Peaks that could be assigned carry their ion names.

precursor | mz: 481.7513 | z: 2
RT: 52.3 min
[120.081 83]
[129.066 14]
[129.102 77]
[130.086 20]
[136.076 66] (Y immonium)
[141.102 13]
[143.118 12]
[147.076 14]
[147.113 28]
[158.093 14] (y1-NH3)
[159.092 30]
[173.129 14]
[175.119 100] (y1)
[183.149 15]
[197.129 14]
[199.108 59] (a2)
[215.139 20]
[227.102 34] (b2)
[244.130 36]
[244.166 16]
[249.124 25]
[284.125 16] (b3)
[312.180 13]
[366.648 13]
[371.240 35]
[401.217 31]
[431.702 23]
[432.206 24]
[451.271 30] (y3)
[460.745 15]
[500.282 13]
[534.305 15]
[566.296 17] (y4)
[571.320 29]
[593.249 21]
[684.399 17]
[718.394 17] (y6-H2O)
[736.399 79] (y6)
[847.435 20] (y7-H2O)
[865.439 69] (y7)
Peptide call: PEGLDYLR
Confidence: near certain
Elemental formula: C43H67N11O14
Precursor error: +1.2 ppm
Explained intensity: 43%
Bonds covered: 6 of 7
Order taken from the database: Y6-L7

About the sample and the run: Biological source: Sporothrix sp. The peptides result from digestion with trypsin. The peptide ions were fragmented by HCD; the mass spectrometer was Orbitrap Exploris 480.